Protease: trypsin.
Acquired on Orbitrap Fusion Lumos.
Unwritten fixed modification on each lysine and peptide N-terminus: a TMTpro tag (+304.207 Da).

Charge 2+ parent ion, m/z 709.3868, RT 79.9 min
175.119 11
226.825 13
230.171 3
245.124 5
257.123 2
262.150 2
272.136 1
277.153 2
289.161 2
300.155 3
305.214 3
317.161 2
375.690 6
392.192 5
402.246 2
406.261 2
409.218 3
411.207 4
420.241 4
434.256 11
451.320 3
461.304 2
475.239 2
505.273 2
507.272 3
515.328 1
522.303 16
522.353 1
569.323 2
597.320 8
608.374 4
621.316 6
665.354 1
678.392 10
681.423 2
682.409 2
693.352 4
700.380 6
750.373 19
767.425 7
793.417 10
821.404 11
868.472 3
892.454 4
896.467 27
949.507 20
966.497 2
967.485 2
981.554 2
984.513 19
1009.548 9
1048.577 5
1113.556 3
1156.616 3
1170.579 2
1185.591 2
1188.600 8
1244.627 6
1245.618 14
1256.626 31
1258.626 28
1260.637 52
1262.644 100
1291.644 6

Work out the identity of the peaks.
y1 +R 175.12, y2 +S 262.15, y3 +F 409.22, y4 +L 522.30, y8 984.51, b1 +E 434.26, b2 +Y 597.32, b4 +LG 767.43, b5 +E 896.47, b6 +L 1009.55, b7 +F 1156.62, y2-NH3 245.12, y3-NH3 392.19, y4-NH3 505.27, y8-H2O 966.50, y8-NH3 967.49, a1 406.26, a2 569.32, a3 682.41, a5 868.47, a6 981.55, precursor-H2O 2+ 700.38, internal-LGE 300.16, intact tag 305.21

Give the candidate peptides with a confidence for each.
EYLGELFSR
Assignment confidence: very strong

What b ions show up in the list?
b1, b2, b4, b5, b6 and b7.

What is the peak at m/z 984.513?
That peak, m/z 984.513, is y8: the last 8 residues (YLGELFSR), charge 1+.

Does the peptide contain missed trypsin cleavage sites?
None present.

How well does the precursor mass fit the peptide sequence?
With a calculated m/z of 709.3860, the error comes to +1.2 ppm.